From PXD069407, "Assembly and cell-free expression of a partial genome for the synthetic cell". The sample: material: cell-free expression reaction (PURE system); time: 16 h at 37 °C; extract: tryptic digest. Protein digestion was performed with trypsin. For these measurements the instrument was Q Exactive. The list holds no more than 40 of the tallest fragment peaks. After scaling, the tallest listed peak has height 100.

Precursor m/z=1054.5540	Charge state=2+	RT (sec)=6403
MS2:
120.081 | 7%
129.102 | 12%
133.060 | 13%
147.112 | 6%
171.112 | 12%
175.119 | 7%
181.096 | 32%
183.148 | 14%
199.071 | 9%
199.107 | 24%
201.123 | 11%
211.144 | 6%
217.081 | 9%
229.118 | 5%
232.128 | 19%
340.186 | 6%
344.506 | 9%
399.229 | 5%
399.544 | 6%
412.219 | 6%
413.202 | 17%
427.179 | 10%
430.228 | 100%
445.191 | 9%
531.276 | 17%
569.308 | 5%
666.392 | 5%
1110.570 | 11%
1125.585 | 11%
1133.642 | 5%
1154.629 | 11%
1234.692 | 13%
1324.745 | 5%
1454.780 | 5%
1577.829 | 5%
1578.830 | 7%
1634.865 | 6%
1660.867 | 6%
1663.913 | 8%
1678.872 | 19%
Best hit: ESIDPIEAVRPAWLTPTVN (confidence 0.99)
PTMs: none
Theoretical neutral mass: 2107.0950 Da
Error: -0.7 ppm
Share of listed intensity explained: 82%
Cleavages seen: 9 of 18
Source protein: Glycerol-3-phosphate acyltransferase (plsB, P58130)
Residues: 488-506
Measured neutral mass: 2107.093 Da
Peptide ends: one end was not made by the enzyme
Order not shown by the fragments: E1-S2, I3-D4, P5-E7, A8-V9, P11-L14, P16-T17
Assigned peaks:
430.228,y4
181.096,TP-18 internal
199.107,TP internal
232.128,y2
1678.872,b15
413.202,y4-17
531.276,y5
183.148,PI-28 internal
133.060,y1
171.112,AV internal
1110.570,b10
1154.629,y10
201.123,SI internal
427.179,b4-18
445.191,b4
217.081,b2
199.071,b2-18
1663.913,y15
1578.830,b14 iso1
412.219,y4-18
1660.867,b15-18
211.144,PI internal
340.186,PIE internal
569.308,y10-17^2
1577.829,b14
666.392,PIEAVR internal
229.118,ID internal
1324.745,y12